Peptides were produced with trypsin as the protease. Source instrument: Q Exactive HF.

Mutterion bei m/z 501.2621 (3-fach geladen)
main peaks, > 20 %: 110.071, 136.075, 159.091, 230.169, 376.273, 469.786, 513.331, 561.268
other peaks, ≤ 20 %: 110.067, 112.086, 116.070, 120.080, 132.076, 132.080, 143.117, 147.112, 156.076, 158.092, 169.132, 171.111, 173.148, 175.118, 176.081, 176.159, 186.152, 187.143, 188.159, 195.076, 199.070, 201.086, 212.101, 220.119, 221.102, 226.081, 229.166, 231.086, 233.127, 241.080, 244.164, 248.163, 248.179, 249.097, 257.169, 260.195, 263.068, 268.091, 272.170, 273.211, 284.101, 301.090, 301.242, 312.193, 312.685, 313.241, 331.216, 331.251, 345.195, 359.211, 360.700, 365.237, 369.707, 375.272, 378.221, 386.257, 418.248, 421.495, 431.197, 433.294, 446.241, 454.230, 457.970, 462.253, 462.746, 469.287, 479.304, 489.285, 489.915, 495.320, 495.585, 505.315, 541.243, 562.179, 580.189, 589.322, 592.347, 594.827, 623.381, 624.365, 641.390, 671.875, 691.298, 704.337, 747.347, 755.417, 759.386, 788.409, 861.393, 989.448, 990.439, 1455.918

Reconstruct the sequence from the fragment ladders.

Given a precursor m/z of 501.2621 and a charge of 3+, the neutral mass equals 1500.764 Da.

Take water plus a proton (19.018) as the start and read the y series from the C-terminus:
y1 376.273: +357.255 = K(+229.16)
y2 513.331: +137.058 = H
y3 641.390: +128.059 = Q
MH+ - last y ion: 860.38 = a gap (residues unknown)

b series, read from the N-terminus, beginning at a proton (1.007):
b1 359.211: +358.204 = E with the terminal +229.16
b2 446.241: +87.030 = S
b3 561.268: +115.027 = D
b4 747.347: +186.079 = W
b5 861.393: +114.046 = N
b6 989.448: +128.055 = Q
Taking water and the last b ion from MH+ leaves 494.31 = possibly H + K(+229.16)

The peptide matched here is [TMT6plex]-ESDWNQHK[TMT6plex]; its mass is calculated as 1500.773 Da.

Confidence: very strong, 99%
Explained peaks:
* 110.071 = imm(H)
* 159.091 = imm(W)
* 230.169 = intact tag
* 257.169 = y2^2
* 312.685 = y3-17^2
* 331.216 = a1
* 359.211 = b1
* 369.707 = y4-17^2
* 376.273 = y1
* 378.221 = y4^2
* 418.248 = a2
* 446.241 = b2
* 462.746 = y5-17^2
* 495.320 = y2-18
* 495.585 = prec-17^3
* 513.331 = y2
* 561.268 = b3
* 623.381 = y3-18
* 624.365 = y3-17
* 641.390 = y3
* 747.347 = b4
* 861.393 = b5
* 989.448 = b6